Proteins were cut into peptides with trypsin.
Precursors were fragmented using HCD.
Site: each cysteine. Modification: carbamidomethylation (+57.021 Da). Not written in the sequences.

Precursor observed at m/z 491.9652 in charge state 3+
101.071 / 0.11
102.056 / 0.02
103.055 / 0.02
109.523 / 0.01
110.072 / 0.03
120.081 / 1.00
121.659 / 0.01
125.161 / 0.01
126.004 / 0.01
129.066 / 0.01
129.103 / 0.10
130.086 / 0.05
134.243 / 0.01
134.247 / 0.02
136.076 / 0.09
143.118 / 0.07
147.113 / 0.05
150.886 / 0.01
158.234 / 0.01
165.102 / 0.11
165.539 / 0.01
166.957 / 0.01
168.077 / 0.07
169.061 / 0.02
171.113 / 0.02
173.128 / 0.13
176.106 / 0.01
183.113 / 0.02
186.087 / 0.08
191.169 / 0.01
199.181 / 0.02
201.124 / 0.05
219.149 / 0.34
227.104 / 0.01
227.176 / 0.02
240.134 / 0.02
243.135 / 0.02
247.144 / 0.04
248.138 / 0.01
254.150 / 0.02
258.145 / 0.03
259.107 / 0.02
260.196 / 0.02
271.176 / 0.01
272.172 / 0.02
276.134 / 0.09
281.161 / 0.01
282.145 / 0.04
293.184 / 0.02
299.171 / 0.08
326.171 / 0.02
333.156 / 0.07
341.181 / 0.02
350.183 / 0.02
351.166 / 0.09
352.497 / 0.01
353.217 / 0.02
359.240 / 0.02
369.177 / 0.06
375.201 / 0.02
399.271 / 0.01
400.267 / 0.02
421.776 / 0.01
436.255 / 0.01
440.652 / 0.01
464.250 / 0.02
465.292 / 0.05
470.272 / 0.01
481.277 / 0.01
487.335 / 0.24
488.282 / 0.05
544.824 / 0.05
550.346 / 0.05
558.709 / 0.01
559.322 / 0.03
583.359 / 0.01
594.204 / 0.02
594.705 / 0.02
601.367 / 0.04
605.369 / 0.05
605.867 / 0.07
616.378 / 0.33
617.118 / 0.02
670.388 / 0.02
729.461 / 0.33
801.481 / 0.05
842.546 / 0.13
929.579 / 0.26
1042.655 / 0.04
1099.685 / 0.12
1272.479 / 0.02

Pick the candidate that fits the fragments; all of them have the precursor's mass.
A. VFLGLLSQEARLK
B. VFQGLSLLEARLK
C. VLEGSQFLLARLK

B, which is VFQGLSLLEARLK. How many b and y ions match? 5 for A, 14 for B and 3 for C.

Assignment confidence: 99%
Fragment assignments:
- y1, 147.113
- y2, 260.196
- y4, 487.335
- y5, 616.378
- y6, 729.461
- y7, 842.546
- y7++, 421.776
- y8, 929.579
- y8++, 465.292
- y9, 1042.655
- y10, 1099.685
- y10++, 550.346
- b2, 247.144
- b3, 375.201
- y1-H2O, 129.103
- y1-NH3, 130.086
- y3-NH3, 399.271
- y11-H2O++, 605.369
- y11-NH3++, 605.867
- a2, 219.149
- internal GL-CO, 143.118
- internal GL, 171.113
- internal LS-CO, 173.128
- internal LS-H2O, 183.113
- internal QG, 186.087
- internal LL-CO, 199.181
- internal LS, 201.124
- internal LL, 227.176
- internal GLS-H2O, 240.134
- internal LE, 243.135
- internal FQ-CO, 248.138
- internal GLS, 258.145
- internal FQ, 276.134
- internal QGL, 299.171
- internal FQG, 333.156
- internal LEAR, 470.272
- Imm-Q, 101.071
- Imm-E, 102.056
- Imm-F, 120.081